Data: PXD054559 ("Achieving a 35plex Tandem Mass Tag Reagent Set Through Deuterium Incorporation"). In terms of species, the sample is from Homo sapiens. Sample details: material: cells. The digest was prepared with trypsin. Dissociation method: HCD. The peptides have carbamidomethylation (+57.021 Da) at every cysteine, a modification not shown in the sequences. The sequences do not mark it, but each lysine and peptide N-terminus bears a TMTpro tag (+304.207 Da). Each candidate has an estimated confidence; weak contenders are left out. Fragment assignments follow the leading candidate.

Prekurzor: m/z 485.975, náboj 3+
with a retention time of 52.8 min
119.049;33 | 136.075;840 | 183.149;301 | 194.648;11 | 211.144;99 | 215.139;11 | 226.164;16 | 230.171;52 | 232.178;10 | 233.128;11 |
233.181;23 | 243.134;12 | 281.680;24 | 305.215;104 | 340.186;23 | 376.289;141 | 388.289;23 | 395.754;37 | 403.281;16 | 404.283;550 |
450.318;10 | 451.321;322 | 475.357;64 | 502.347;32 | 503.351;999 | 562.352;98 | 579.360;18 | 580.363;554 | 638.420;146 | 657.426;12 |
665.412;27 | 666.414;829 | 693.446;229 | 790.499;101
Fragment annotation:
imm(Y) 136.075
int PL-CO 183.149
int PL 211.144
int LE-CO 215.139
y1^2+ 226.164
int LE 243.134
y2-H2O^2+ 281.680
intact tag 305.215
int PLE 340.186
a1 376.289
y4^2+ 395.754
b1 404.283
y1 451.321
a2 475.357
b2 503.351
y2-H2O 562.352
y2 580.363
a3 638.420
b3 666.414
y3 693.446
y4 790.499
Suggested sequence: VVYPLEK
Confidence: almost certain
Formula: C57[13C]14H116N10[15N]4O17; Bond coverage: 6 of 6; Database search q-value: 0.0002; Protein match: H/ACA ribonucleoprotein complex subunit DKC1 (DKC1, O60832); Organism: Homo sapiens